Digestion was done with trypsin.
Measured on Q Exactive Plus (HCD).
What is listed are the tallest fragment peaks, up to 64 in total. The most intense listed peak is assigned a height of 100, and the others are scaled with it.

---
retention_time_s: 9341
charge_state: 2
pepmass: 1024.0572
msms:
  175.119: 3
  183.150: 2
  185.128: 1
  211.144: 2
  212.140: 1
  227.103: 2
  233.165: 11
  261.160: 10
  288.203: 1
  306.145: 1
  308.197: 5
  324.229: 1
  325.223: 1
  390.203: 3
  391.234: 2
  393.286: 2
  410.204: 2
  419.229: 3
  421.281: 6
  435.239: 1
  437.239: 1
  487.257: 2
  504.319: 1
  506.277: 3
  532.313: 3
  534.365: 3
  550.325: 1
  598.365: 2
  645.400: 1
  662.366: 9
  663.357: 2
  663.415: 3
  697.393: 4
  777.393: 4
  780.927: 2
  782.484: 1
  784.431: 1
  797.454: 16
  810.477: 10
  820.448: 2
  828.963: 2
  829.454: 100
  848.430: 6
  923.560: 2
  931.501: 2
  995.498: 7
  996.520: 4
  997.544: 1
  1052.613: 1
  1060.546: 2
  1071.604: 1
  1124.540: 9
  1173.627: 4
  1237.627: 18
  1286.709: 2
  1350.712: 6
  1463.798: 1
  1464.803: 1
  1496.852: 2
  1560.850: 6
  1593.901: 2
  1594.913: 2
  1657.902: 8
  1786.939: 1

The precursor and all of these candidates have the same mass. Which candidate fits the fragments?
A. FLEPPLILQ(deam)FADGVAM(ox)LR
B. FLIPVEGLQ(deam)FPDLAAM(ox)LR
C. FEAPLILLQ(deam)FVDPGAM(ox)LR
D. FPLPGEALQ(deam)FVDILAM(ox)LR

FLEPPLILQ(deam)FADGVAM(ox)LR, choice A. b and y ions matched to peaks: 24 for A, 6 for B, 4 for C and 4 for D.

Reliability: 0.99
Identified fragments: y1 = 175.119; internal PL-CO = 183.150; internal PL = 211.144; internal EP = 227.103; a2 = 233.165; b2 = 261.160; y2 = 288.203; internal PPL = 308.197; internal PLI = 324.229; b3 = 390.203; internal PPLI = 421.281; y3 = 435.239; internal LEPP = 437.239; b4 = 487.257; y4 = 506.277; internal PPLIL = 534.365; y6-CH4SO = 598.365; y6 = 662.366; b6 = 697.393; y7 = 777.393; y14²⁺ = 780.927; a7 = 782.484; y8-CH4SO = 784.431; y15-CH4SO²⁺ = 797.454; b7 = 810.477; y15-H2O²⁺ = 820.448; y15²⁺ = 829.454; y8 = 848.430; b8 = 923.560; y9-CH4SO = 931.501; y9 = 995.498; b9 = 1052.613; y10-CH4SO = 1060.546; y10 = 1124.540; y11-CH4SO = 1173.627; y11 = 1237.627; y12-CH4SO = 1286.709; y12 = 1350.712; y13 = 1463.798; y13 13C = 1464.803; y14-CH4SO = 1496.852; y14 = 1560.850; y15-CH4SO = 1593.901; y15-CH4SO 13C = 1594.913; y15 = 1657.902; y16 = 1786.939